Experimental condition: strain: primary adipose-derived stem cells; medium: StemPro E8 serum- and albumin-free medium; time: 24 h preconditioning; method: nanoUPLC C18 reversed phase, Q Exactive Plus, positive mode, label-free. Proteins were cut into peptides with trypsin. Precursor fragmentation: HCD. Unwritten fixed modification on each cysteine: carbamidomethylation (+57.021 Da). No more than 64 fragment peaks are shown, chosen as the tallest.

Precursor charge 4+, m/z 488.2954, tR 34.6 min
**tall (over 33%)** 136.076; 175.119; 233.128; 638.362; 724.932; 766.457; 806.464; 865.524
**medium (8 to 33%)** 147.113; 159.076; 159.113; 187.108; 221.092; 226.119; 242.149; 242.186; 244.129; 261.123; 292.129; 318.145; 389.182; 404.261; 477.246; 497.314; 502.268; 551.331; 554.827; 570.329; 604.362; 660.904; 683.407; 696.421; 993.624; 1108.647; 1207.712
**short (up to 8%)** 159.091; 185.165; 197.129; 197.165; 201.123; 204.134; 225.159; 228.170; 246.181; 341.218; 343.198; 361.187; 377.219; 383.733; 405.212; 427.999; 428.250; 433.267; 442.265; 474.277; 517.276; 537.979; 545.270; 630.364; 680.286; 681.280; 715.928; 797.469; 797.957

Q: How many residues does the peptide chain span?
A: Its length is 17 residues.

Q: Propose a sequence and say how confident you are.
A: LKPYGALVDKVKSFTKR, firm, 99%

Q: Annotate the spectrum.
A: 136.076 = imm(Y) | 175.119 = y1 | 221.092 = internal YG | 225.159 = b2-NH3 | 228.170 = internal KV | 233.128 = internal PY-CO | 242.149 = internal GAL | 242.186 = b2 | 244.129 = internal DK | 261.123 = internal PY | 292.129 = internal YGA | 318.145 = internal PYG | 341.218 = internal GALV | 343.198 = internal VDK | 377.219 = internal FTK | 383.733 = y6(2+) | 389.182 = internal PYGA | 404.261 = y3 | 405.212 = internal YGAL | 427.999 = y15(4+) | 428.250 = y15(4+) iso1 | 433.267 = y7(2+) | 442.265 = internal VDKV | 497.314 = y8(2+) | 502.268 = internal PYGAL | 537.979 = y14(3+) | 551.331 = y4 | 554.827 = y9(2+) | 570.329 = y15(3+) | 604.362 = y10(2+) | 630.364 = b6 | 638.362 = y5 | 660.904 = y11(2+) | 696.421 = y12(2+) | 715.928 = y13-H2O(2+) | 724.932 = y13(2+) | 766.457 = y6 | 797.957 = y14-NH3(2+) | 806.464 = y14(2+) | 865.524 = y7 | 993.624 = y8 | 1108.647 = y9 | 1207.712 = y10